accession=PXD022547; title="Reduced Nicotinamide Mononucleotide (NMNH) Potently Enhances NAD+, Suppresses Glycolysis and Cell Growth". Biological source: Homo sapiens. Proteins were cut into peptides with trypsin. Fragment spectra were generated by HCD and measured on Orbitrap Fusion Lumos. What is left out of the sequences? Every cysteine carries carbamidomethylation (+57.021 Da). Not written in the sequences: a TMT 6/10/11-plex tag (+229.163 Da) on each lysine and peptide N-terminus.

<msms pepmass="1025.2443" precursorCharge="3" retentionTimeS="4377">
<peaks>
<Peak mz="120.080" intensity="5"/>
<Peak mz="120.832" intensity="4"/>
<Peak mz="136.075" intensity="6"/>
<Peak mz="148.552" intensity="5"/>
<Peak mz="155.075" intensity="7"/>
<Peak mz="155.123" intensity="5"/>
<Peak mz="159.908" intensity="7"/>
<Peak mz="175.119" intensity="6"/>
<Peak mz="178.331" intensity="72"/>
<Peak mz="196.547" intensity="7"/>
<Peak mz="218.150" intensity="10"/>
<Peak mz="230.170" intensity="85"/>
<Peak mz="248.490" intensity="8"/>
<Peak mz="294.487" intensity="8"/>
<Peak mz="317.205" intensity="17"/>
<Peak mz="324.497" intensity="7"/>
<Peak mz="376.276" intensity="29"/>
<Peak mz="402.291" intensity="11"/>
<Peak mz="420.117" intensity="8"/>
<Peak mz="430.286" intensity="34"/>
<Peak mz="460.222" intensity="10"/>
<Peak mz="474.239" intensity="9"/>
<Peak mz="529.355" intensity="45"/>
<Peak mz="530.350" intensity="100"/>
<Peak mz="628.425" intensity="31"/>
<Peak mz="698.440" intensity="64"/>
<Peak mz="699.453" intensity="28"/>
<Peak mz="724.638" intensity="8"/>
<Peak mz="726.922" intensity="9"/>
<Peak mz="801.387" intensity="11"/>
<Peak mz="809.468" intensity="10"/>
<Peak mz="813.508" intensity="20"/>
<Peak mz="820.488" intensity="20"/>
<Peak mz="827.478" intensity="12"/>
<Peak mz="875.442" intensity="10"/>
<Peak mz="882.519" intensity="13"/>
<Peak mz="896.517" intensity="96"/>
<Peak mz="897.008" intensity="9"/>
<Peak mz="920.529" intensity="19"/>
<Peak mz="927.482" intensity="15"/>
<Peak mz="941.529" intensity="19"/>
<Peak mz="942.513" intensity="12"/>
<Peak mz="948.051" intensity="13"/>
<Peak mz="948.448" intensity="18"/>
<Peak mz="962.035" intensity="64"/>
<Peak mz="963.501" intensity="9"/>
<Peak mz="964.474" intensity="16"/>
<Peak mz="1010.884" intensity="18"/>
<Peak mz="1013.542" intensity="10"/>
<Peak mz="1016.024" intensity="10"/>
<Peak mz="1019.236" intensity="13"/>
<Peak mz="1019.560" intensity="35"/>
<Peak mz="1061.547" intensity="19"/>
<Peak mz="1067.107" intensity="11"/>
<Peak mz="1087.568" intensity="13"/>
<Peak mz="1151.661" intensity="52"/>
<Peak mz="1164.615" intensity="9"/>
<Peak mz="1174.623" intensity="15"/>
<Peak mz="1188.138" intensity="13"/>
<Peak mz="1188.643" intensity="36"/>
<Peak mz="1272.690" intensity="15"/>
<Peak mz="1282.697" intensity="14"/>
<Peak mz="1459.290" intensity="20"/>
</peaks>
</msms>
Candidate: SIVVANYEESIKMPINEPAPGK 0.99
Elemental formula: C130[13C]12H232N29[15N]3O40S | Theoretical neutral mass: 3072.7138 Da | Intensity explained: 67% | Backbone bonds with an ion: 15 of 21 | From protein: 4-hydroxyphenylpyruvate dioxygenase (HPD, P32754) | Species: Homo sapiens | Order not shown by the fragments: Y7-E9, S10-I11, P14-I15, P18-A19, P20-G21
Ion assignments:
* 136.075 = imm. Y
* 230.170 = intact tag
* 317.205 = b1
* 376.276 = y1
* 402.291 = a2
* 430.286 = b2
* 529.355 = b3
* 530.350 = y3
* 628.425 = b4
* 698.440 = y5
* 699.453 = b5
* 809.468 = y6-H2O
* 813.508 = b6
* 820.488 = y11²⁺
* 827.478 = y6
* 896.517 = b12²⁺
* 920.529 = y13²⁺
* 941.529 = y7
* 962.035 = b13²⁺
* 1019.236 = parent-H2O³⁺
* 1019.560 = parent-NH3³⁺
* 1067.107 = b15²⁺
* 1151.661 = y9
* 1188.138 = y17²⁺
* 1188.643 = b17²⁺
* 1272.690 = b19²⁺
* 1282.697 = y10